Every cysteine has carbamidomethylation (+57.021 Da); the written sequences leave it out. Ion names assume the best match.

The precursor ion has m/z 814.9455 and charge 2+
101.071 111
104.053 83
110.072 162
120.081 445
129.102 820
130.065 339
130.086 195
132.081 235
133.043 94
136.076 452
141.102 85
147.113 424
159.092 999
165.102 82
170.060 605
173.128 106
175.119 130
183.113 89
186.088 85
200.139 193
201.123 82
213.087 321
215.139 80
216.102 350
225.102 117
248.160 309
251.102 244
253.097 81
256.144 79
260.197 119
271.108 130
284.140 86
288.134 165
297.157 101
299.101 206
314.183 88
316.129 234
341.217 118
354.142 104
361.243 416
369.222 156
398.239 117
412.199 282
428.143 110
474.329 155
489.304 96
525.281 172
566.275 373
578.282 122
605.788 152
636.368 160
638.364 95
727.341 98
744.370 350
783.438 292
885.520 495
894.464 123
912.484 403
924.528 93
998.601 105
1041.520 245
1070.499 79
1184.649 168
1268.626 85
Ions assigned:
- y1 +K, 147.113
- y2 +T, 248.160
- y3 +L, 361.243
- y4 +L, 474.329
- y7 +PWQ, 885.520
- y8 +I, 998.601
- b2 +KA, 200.139
- b3 +N, 314.183
- b7, 744.370
- b10^2 +PWQ, 578.282
- y1-H2O, 129.102
- y1-NH3, 130.086
- b2-NH3, 183.113
- b3-NH3, 297.157
- b7-NH3, 727.341
- internal PWQ, 412.199
- internal IPWQ, 525.281
- internal PWQLL, 638.364
- Q immonium, 101.071
- M immonium, 104.053
- W immonium, 159.092
Top hit: KANMGEIPWQLLTK - very high, 99%
Share of listed intensity explained: 42%; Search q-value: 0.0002; Protein: Mannan-binding lectin serine protease 2 (LOC106597909, A0A1S3QWE3); Residues: 438-451; Taxon: Salmo salar; Precursor neutral mass: 1627.876 Da; Stretches of unproven order: K1-A2, M4-E6, P8-Q10

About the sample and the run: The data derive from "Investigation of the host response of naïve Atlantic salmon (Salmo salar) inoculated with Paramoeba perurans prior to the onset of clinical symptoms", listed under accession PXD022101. The sample was taken from Salmo salar. Sample details: material: blood serum. The proteins had been digested by trypsin. Acquisition: HCD on Q Exactive.